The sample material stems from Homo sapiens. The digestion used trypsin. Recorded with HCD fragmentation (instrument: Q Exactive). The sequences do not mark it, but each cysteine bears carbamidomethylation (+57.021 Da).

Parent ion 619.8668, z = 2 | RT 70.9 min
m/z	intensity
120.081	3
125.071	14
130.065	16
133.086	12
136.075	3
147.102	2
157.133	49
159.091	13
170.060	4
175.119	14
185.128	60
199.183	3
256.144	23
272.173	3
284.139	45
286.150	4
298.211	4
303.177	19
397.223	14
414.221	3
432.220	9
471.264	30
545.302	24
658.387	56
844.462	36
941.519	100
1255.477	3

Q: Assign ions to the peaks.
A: 175.119 is y1 +R | 303.177 is y2 +Q | 432.220 is y3 +E | 545.302 is y4 +L | 658.387 is y5 +L | 844.462 is y6 +W | 941.519 is y7 +P | 471.264 is y7²⁺ | 185.128 is b2 +AL | 298.211 is b3 +L | 286.150 is y2-NH3 | 414.221 is y6-NH3²⁺ | 157.133 is a2 | 256.144 is PW-CO internal | 284.139 is PW internal | 397.223 is LPW internal | 159.091 is immonium W

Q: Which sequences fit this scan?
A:
#1 ALLPWLLEQR (secure, 99%)